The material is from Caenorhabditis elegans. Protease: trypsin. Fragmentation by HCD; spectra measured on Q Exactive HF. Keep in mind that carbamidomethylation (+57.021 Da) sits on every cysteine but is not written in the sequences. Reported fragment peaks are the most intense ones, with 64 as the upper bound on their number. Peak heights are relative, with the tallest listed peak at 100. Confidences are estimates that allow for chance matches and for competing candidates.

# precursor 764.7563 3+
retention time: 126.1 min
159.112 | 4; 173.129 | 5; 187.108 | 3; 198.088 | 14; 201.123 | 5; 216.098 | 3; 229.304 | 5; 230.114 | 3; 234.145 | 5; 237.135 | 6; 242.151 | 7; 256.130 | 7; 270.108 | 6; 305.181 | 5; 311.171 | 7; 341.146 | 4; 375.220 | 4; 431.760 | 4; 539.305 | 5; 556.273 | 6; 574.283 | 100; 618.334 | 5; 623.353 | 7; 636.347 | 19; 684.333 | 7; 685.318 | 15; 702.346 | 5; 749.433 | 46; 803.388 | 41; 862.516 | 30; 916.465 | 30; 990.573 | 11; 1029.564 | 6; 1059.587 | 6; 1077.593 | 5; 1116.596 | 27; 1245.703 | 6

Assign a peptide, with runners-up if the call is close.
* VHAQSLLIQSVSLITQPGDASK 99%

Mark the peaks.
234.145: y2; 305.181: y3; 574.283: y6; 702.346: y7; 803.388: y8; 916.465: y9; 1029.564: y10; 1116.596: y11; 237.135: b2; 636.347: b6; 749.433: b7; 375.220: b7^2; 862.516: b8; 431.760: b8^2; 990.573: b9; 1077.593: b10; 539.305: b10^2; 230.114: y5-18^2; 556.273: y6-18; 684.333: y7-18; 685.318: y7-17; 618.334: b6-18; 1059.587: b10-18; 1245.703: b12-18; 623.353: b12-18^2; 159.112: internal-SV-28; 173.129: internal-SL-28; 187.108: internal-SV; 198.088: internal-QS-18; 201.123: internal-SL; 216.098: internal-QS; 242.151: internal-IQ; 270.108: internal-PGD; 341.146: internal-PGDA

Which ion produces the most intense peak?
That's y6 at m/z 574.283, in other words the last 6 residues (PGDASK), charge 1+.

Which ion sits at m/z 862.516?
m/z 862.516 corresponds to b8, i.e. the first 8 residues (VHAQSLLI), charge 1+.

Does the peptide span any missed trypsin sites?
No.